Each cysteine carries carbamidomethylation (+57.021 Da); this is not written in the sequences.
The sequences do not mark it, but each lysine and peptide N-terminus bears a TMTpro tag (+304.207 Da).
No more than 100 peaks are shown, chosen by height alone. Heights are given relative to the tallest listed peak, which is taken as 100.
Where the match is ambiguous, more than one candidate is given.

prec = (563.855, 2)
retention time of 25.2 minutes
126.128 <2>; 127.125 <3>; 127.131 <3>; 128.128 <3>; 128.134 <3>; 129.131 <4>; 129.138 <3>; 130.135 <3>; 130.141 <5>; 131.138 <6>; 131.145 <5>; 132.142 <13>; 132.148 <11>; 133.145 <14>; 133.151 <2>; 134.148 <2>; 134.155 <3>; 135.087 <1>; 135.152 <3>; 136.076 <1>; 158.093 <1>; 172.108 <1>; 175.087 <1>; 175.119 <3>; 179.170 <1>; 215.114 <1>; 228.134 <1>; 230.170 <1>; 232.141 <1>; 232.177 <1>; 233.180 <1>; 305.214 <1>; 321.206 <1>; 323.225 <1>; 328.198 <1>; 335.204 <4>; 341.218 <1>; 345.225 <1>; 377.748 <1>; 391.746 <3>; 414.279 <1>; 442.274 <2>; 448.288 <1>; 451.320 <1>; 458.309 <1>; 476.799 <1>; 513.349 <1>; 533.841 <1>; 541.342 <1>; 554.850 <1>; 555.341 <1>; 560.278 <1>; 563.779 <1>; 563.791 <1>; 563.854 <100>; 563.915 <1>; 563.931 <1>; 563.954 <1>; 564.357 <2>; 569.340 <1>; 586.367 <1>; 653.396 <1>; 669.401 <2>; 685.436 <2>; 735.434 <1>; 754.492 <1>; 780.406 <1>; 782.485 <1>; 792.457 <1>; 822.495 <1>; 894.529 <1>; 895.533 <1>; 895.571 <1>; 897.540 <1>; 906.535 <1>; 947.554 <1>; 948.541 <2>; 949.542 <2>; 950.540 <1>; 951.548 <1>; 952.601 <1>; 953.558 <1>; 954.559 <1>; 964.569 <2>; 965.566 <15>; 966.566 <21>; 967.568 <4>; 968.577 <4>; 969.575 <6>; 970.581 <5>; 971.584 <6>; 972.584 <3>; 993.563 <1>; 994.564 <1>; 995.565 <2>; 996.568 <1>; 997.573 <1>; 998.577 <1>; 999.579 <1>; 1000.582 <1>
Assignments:
| m/z | ion |
|---|---|
| 126.128 | reporter |
| 127.125 | reporter |
| 127.131 | reporter |
| 128.128 | reporter |
| 128.134 | reporter |
| 129.131 | reporter |
| 129.138 | reporter |
| 130.135 | reporter |
| 130.141 | reporter |
| 131.138 | reporter |
| 131.145 | reporter |
| 132.142 | reporter |
| 132.148 | reporter |
| 133.145 | reporter |
| 133.151 | reporter |
| 134.148 | reporter |
| 134.155 | reporter |
| 135.152 | reporter |
| 158.093 | y1-NH3 |
| 175.119 | y1 |
| 215.114 | y2-NH3 |
| 232.141 | y2 |
| 305.214 | intact tag |
| 328.198 | y3-NH3 |
| 341.218 | int(VQL) |
| 345.225 | y3 |
| 391.746 | b4²⁺ |
| 414.279 | a1 |
| 442.274 | b1 |
| 448.288 | b5²⁺ |
| 458.309 | y4 |
| 476.799 | b6²⁺ |
| 513.349 | a2 |
| 541.342 | b2 |
| 554.850 | precursor-H2O²⁺ |
| 555.341 | precursor-NH3²⁺ |
| 563.854 | precursor²⁺ |
| 569.340 | y5-NH3 |
| 586.367 | y5 |
| 669.401 | b3 |
| 685.436 | y6 |
| 754.492 | a4 |
| 782.485 | b4 |
| 895.571 | b5 |
Best match: HVQLLGR, very strong
Mods: only the fixed ones
Molecular formula: C44[13C]7H88N14[15N]2O12
Calculated monoisotopic mass: 1125.6943 Da
Explained intensity: 69%
Cleavages seen: 6 of 6
Order not fixed by the main ion series: none

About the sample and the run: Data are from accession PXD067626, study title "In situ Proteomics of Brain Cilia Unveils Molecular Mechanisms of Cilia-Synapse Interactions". Sample source (organism): Mus musculus. Experimental condition: extract: streptavidin-enriched biotinylated proteins; fraction: fraction 9. Digest: trypsin. The technique used to fragment the peptides was HCD.